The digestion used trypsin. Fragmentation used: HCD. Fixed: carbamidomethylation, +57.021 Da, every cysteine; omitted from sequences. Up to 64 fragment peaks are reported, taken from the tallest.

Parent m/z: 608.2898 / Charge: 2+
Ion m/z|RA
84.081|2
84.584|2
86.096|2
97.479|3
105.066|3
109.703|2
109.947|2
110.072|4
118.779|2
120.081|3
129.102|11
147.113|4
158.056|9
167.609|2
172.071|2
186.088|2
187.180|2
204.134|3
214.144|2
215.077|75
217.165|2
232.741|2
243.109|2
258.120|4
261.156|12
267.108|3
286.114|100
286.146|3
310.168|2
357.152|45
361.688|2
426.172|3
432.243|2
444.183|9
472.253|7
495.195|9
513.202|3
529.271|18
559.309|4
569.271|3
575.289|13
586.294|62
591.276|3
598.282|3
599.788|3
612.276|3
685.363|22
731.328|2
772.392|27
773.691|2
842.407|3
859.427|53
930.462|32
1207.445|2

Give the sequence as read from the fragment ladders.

Neutral precursor mass: 1214.565 Da, from m/z 608.2898 at charge 2+.

y ions read from the C-terminal end; the starting point is water plus a proton (19.018):
y1 147.113: +128.095 = K
y2 204.134: +57.021 = G
y3 261.156: +57.022 = G
y5 472.253: +211.097 = a gap that fits N + P (order open)
y6 529.271: +57.018 = G
y7 586.294: +57.023 = G
y8 685.363: +99.069 = V
y9 772.392: +87.029 = S
y10 859.427: +87.035 = S
y11 930.462: +71.035 = A
From: last y ion; to: whole peptide (MH+); difference: 285.11 = an unread stretch

Starting from a proton (1.007), the b series reads from the N-terminus:
b? 158.056: +157.049 = an unread stretch
b? 215.077: +57.021 = G
b? 286.114: +71.037 = A
b? 357.152: +71.038 = A
b? 444.183: +87.031 = S

So far the sequence reads [157.049 Da]GAASSVGG[211.097 Da]GGK, with masses in place of the unread parts.

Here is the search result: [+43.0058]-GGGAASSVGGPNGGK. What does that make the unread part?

Gap 157.049 -> [+43.0058]-GG (157.049)
Gap 211.097 -> PN (211.096)
Its calculated mass is 1214.564 Da, and the precursor gives 1214.565.

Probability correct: 0.99
Peak assignments:
84.081  Imm-K-NH3
129.102  y1-H2O
147.113  y1
158.056  b2
172.071  internal NG
186.088  internal GGA
204.134  y2
215.077  b3
258.120  a4
261.156  y3
286.114  b4
357.152  b5
426.172  b6-H2O
444.183  b6
472.253  y5
513.202  b7-H2O
529.271  y6
569.271  y7-NH3
586.294  y7
612.276  b8-H2O
685.363  y8
772.392  y9
842.407  y10-NH3
859.427  y10
930.462  y11